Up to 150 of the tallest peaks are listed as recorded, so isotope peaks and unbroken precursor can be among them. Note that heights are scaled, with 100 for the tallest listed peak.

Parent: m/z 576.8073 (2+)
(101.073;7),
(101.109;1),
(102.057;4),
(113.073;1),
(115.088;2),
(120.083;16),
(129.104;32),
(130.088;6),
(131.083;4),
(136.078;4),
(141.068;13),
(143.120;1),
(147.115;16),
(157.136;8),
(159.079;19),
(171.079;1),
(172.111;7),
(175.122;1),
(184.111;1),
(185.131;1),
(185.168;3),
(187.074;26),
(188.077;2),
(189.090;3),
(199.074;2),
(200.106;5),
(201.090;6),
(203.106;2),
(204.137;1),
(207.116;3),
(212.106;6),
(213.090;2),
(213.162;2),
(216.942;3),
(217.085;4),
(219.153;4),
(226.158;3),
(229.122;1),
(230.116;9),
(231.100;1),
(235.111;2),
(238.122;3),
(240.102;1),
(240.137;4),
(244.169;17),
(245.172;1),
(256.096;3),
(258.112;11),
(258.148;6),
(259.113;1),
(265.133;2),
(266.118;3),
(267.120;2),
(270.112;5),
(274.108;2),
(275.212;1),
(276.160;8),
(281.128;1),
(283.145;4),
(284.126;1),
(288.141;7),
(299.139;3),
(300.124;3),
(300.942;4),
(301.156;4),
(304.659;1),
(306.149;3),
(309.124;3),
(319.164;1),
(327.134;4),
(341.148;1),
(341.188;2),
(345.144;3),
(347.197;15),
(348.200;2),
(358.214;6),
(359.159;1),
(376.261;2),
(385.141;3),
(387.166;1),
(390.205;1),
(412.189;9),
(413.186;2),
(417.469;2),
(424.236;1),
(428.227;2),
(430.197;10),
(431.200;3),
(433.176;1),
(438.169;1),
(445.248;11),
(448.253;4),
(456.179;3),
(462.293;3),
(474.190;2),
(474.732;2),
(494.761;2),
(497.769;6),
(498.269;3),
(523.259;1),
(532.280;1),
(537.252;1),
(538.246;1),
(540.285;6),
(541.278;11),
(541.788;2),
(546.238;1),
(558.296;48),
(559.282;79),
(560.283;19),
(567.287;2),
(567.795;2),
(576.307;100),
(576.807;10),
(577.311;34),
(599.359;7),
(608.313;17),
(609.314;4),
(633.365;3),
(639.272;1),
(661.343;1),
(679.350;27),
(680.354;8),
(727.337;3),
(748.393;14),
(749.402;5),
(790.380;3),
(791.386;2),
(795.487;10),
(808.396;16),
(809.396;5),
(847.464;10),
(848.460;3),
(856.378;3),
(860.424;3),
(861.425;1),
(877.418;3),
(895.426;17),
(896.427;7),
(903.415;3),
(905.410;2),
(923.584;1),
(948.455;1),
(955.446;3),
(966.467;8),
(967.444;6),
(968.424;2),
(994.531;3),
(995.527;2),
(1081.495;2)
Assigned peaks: 147.115 y1; 275.212 y2; 376.261 y3; 633.365 y5; 748.393 y6; 847.464 y7; 424.236 y7++; 994.531 y8; 497.769 y8++; 159.079 b2; 306.149 b3; 129.104 y1-H2O; 130.088 y1-NH3; 532.280 y9-H2O++; 141.068 b2-H2O; 288.141 b3-H2O; 131.083 a2; 567.795 parent-H2O++; 576.807 parent++; 101.073 immonium Q; 101.109 immonium K; 102.057 immonium E; 120.083 immonium F; 498.269 y8++ M+1; 749.402 y6 M+1; 995.527 y8 M+1
Best candidate: ASFVDEQTKK
P(correct): 0.99
Other possibilities: n/a
Modifications: none; Theoretical neutral mass: 1151.5823 Da; Share of listed intensity explained: 20%; Bonds covered: 7 of 9; Source protein: Adenosine deaminase (add, A0AAW9JYD5); Position in protein: 317-326; Protein's organism: Carnobacterium maltaromaticum

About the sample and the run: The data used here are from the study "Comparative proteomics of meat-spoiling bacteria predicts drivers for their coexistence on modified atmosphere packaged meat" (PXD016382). Recorded for this sample: material: bacterial cells; medium: meat simulation medium; time: exponential growth phase. The proteins were cleaved with trypsin. Fragmentation was carried out by HCD, with Q Exactive HF-X as the instrument.